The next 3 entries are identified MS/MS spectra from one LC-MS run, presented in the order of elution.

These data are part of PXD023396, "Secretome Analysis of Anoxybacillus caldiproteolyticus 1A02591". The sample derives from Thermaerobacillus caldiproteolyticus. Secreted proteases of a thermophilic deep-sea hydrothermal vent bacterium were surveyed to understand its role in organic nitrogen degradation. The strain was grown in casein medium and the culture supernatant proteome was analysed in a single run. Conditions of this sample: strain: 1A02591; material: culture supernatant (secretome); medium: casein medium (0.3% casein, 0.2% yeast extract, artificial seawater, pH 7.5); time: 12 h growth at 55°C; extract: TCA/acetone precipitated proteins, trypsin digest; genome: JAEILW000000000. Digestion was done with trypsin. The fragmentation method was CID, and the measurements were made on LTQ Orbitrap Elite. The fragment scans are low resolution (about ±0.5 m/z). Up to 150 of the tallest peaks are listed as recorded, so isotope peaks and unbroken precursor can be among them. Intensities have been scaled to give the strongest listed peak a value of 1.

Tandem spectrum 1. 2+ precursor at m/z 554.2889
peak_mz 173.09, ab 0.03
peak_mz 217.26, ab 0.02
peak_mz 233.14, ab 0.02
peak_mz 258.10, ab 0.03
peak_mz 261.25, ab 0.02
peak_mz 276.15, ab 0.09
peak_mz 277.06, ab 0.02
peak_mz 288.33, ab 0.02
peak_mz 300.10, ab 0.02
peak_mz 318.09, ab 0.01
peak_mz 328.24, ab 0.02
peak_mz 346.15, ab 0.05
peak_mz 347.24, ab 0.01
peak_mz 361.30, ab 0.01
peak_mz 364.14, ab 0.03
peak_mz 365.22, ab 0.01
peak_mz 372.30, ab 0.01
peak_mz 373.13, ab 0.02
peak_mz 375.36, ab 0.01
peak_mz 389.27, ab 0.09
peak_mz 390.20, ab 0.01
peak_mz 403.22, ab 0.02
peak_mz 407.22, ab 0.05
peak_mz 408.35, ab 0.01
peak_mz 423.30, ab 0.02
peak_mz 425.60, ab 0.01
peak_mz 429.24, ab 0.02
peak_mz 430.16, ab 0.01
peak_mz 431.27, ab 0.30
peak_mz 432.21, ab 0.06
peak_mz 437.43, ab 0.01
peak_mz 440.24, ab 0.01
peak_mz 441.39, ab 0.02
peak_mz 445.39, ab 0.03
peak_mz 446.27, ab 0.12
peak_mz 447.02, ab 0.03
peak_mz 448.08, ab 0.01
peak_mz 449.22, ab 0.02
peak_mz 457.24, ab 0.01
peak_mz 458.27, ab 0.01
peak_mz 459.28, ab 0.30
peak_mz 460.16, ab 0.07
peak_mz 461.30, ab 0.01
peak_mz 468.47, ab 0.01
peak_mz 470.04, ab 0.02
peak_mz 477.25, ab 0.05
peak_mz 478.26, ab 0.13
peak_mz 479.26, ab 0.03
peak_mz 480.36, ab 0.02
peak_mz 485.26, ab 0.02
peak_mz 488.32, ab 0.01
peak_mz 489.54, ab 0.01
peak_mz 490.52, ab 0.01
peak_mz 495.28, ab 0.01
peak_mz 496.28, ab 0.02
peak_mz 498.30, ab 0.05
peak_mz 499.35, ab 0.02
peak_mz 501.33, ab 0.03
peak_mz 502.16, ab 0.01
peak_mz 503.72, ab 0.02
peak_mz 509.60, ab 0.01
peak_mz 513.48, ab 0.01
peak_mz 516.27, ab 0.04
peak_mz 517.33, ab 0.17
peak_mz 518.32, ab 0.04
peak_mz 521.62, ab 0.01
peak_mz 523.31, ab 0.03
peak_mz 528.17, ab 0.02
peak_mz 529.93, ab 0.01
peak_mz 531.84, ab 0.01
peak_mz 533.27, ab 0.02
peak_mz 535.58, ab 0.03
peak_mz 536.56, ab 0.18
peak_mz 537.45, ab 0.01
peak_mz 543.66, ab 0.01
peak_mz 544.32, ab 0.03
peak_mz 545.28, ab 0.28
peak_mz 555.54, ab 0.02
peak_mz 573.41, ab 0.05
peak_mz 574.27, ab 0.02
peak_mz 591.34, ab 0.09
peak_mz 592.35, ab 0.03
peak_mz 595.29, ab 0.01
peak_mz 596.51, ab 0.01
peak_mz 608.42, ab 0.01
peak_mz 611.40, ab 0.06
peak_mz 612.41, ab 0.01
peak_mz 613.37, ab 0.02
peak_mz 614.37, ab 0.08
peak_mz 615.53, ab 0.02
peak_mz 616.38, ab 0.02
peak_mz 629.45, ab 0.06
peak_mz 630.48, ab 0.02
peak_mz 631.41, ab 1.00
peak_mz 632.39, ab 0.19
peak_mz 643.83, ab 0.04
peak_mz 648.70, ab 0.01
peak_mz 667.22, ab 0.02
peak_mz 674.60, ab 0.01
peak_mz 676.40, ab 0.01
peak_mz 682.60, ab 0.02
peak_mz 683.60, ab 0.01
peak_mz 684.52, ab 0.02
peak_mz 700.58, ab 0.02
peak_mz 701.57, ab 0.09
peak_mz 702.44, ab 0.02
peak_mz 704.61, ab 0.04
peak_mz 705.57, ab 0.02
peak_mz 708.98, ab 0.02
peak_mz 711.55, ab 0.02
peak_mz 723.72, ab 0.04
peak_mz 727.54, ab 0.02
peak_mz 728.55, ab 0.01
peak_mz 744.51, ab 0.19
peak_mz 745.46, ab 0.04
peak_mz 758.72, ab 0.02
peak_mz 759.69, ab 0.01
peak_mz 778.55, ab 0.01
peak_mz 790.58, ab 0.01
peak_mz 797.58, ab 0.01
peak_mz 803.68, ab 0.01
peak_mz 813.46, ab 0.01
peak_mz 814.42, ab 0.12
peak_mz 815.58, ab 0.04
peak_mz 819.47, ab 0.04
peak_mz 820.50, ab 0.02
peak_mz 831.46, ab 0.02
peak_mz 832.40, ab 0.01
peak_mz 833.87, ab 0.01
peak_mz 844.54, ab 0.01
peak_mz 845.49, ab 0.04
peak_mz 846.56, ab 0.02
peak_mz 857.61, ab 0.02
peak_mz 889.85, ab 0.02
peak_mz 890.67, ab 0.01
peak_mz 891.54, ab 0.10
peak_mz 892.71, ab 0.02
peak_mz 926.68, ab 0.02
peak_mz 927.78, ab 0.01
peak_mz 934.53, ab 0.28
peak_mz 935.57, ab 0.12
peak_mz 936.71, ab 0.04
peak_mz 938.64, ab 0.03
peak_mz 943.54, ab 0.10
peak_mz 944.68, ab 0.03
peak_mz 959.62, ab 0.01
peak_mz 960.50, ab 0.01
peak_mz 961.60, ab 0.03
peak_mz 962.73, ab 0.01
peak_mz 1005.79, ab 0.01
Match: ESFINQIEK
Match confidence: 98%
Calculated monoisotopic mass: 1106.5608 Da
Share of listed intensity explained: 50%
Source protein: Putative Zn-dependent peptidase (HNR31_000712, A0A7V9Z4K1)
Species: Thermaerobacillus caldiproteolyticus
Neutral mass: 1106.563 Da
Order not shown by the fragments: E1-S2, E8-K9
Peak assignments:
mz,ion
631.41,y5
459.28,b4-H2O
545.28,parent-H2O^2
632.39,y5+i
744.51,y6
517.33,y4
814.42,b7-H2O
446.27,y7^2
943.54,b8-H2O
891.54,y7
591.34,b5
389.27,y3
276.15,y2
614.37,y5-NH3
460.16,b4-H2O+i
346.15,b3-H2O
477.25,b4
745.46,y6+i
815.58,b7-H2O+i
518.32,y4+i
944.68,b8-H2O+i
364.14,b3
592.35,b5+i
613.37,y5-H2O
892.71,y7+i
615.53,y5-NH3+i
217.26,b2
390.20,y3+i
365.22,b3+i

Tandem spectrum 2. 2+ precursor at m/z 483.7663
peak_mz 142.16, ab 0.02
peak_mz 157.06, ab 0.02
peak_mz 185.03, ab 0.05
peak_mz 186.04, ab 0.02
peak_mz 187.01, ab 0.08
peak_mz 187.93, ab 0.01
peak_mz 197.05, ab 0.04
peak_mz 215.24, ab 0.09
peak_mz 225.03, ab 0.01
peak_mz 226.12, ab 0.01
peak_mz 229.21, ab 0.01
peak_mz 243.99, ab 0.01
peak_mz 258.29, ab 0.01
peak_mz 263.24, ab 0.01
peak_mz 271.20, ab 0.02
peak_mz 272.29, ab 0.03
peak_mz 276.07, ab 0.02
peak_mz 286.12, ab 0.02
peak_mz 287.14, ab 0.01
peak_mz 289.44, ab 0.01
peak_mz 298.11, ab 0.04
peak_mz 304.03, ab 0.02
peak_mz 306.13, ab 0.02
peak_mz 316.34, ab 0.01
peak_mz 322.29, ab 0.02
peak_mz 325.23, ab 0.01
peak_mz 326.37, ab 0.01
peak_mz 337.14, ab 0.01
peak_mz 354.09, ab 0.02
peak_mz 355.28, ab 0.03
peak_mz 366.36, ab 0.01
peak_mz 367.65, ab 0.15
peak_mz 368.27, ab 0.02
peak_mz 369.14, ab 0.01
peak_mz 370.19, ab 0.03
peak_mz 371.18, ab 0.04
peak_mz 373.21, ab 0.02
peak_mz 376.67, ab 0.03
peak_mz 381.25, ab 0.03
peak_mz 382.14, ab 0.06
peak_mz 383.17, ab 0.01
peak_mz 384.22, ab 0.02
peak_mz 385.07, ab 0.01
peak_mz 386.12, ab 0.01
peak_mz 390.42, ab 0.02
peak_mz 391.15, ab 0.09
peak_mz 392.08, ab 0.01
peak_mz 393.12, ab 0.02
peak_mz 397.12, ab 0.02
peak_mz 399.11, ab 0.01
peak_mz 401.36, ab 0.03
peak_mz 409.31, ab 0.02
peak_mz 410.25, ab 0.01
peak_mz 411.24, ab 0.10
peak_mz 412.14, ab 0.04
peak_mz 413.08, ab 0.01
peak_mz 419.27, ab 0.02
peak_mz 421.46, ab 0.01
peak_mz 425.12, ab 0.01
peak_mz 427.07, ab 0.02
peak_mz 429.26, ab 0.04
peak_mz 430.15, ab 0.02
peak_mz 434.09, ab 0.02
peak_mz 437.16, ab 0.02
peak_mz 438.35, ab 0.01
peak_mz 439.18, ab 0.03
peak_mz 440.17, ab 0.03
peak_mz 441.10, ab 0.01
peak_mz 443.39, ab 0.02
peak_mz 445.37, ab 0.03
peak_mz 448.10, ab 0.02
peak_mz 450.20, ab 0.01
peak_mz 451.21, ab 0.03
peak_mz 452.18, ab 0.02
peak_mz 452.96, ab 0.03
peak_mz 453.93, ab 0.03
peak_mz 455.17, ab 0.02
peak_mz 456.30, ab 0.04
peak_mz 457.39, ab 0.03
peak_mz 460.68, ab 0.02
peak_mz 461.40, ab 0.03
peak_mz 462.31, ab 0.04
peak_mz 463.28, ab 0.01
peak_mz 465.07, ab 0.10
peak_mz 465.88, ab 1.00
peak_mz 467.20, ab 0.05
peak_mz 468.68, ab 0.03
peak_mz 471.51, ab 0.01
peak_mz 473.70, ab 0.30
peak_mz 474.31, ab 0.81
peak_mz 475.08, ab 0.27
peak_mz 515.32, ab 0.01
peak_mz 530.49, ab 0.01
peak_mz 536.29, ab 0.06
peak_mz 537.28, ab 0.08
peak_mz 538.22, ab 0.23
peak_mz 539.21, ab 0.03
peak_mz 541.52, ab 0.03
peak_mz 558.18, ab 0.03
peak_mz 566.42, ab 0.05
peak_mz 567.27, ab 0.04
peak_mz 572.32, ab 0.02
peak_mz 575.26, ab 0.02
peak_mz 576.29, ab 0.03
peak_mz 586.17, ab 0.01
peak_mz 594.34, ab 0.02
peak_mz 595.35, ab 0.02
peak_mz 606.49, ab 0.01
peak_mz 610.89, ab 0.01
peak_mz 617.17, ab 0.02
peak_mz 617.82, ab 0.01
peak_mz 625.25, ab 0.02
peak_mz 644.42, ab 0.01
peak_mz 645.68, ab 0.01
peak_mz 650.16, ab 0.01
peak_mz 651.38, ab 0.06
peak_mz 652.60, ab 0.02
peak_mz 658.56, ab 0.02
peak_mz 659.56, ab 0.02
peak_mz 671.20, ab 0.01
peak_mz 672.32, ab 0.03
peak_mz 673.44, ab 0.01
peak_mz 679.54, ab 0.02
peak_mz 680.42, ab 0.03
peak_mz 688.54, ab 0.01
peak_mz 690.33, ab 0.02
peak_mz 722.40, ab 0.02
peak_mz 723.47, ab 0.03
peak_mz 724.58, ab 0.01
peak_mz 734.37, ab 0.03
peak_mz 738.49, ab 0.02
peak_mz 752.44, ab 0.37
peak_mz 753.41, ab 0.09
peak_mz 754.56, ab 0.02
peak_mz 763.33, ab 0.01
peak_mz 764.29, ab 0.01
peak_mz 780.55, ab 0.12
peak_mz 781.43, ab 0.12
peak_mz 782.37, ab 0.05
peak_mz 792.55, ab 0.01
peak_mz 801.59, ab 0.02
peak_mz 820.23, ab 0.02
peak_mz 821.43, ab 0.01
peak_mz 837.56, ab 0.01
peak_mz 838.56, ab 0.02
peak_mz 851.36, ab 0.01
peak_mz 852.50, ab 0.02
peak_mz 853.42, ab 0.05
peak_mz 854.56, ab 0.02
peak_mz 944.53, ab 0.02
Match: ITTLFSER
Match confidence: 95%
Calculated monoisotopic mass: 965.5182 Da
Share of listed intensity explained: 34%
Source protein: Homoserine dehydrogenase (HNR31_002423, A0A7W0BZ40)
Species: Thermaerobacillus caldiproteolyticus
Neutral mass: 965.518 Da
Order not shown by the fragments: S6-R8
Peak assignments:
mz,ion
474.31,parent-H2O^2
752.44,y6
538.22,y4
367.65,y6-H2O^2
411.24,b4-H2O
215.24,b2
391.15,y3
753.41,y6+i
651.38,y5
853.42,y7
298.11,b3-H2O
197.05,b2-H2O
429.26,b4
539.21,y4+i
576.29,b5
734.37,y6-H2O
286.12,y2-H2O
854.56,y7+i
430.15,b4+i
392.08,y3+i

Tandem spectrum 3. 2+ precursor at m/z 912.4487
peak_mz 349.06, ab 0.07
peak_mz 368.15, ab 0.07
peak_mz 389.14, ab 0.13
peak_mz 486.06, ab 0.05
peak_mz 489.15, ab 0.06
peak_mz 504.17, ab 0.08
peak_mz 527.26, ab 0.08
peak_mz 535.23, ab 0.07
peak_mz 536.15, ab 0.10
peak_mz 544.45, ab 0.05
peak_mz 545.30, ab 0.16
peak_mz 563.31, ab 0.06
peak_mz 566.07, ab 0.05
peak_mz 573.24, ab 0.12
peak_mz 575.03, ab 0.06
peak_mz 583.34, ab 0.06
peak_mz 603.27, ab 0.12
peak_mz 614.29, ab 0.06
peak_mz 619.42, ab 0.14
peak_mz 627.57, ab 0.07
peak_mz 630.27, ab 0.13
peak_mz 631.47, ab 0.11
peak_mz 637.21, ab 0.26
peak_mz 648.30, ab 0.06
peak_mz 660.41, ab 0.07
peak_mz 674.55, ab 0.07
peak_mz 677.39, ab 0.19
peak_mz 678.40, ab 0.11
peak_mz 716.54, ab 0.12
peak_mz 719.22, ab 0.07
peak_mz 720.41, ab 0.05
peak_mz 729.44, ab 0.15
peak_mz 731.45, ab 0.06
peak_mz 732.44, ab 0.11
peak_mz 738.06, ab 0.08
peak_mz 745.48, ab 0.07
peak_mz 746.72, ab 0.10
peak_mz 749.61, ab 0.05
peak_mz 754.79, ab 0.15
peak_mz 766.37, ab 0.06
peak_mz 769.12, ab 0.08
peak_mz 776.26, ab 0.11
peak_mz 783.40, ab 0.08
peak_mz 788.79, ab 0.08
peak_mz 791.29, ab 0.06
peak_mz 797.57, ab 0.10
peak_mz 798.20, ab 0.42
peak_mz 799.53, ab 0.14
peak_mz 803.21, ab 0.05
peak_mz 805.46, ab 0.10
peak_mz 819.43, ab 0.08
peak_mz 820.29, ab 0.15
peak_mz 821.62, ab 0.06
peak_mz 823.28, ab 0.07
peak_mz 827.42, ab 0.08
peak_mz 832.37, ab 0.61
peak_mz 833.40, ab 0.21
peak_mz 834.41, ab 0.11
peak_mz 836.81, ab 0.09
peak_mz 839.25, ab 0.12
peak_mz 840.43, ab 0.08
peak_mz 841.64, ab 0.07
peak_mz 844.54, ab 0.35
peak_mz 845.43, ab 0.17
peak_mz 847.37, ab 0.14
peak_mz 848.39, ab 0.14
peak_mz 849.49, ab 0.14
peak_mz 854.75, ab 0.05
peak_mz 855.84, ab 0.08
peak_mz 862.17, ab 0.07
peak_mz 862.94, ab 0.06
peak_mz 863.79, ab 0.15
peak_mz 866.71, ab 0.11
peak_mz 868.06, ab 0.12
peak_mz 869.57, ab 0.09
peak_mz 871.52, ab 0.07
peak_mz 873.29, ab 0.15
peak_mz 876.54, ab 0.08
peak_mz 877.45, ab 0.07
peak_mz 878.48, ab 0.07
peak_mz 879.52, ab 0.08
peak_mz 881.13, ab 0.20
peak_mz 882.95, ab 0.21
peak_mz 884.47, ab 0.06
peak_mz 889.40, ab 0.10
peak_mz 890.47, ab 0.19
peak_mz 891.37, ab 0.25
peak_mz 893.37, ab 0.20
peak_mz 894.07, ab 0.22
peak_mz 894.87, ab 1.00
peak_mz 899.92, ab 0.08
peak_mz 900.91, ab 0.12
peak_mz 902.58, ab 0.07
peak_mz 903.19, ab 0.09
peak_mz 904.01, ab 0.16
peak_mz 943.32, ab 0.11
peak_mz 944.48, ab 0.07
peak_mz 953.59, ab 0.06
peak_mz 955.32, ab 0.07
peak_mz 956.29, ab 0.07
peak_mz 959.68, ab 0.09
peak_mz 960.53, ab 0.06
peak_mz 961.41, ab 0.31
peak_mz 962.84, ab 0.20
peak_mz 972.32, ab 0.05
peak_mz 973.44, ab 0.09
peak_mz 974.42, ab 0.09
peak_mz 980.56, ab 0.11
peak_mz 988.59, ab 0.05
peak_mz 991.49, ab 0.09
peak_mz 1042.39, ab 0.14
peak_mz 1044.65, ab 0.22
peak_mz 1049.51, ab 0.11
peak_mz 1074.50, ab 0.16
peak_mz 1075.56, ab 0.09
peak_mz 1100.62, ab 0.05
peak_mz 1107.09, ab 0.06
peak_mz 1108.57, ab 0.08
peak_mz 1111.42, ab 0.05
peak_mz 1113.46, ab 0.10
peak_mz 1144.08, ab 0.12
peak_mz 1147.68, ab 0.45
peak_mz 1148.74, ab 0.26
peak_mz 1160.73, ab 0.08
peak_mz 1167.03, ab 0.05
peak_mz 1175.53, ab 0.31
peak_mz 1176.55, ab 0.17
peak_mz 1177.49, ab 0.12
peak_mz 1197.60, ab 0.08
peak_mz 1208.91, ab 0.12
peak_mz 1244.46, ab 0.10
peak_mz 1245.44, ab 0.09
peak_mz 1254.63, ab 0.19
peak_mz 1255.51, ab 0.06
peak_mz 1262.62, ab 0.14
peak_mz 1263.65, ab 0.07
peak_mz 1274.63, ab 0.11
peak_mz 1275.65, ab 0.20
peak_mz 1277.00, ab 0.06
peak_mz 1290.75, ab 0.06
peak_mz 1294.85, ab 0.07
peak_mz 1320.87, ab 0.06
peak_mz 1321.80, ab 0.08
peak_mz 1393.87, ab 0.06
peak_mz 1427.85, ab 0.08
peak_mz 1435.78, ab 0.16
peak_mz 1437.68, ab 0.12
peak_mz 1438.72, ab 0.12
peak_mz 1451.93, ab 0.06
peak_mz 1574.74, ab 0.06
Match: TKSNMDGMDKLVDTLR
Match confidence: 90%
Calculated monoisotopic mass: 1822.8917 Da
Share of listed intensity explained: 19%
Source protein: Phosphopentomutase (deoB, A0A7W0BYD9)
Species: Thermaerobacillus caldiproteolyticus
Neutral mass: 1822.883 Da
Order not shown by the fragments: T1-K2, S3-N4, G7-M8, T14-R16
Peak assignments:
mz,ion
1147.68,y10
798.20,y14^2
844.54,y7
1148.74,y10+i
677.39,b6
845.43,y7+i
545.30,b5-NH3
1435.78,b13
847.37,b8-H2O
1262.62,y11
389.14,y3
603.27,y5
716.54,y6
980.56,b9
678.40,b6+i
959.68,y8
1108.57,b10
1263.65,y11+i
660.41,b6-NH3
960.53,y8+i
1393.87,y12
1320.87,b12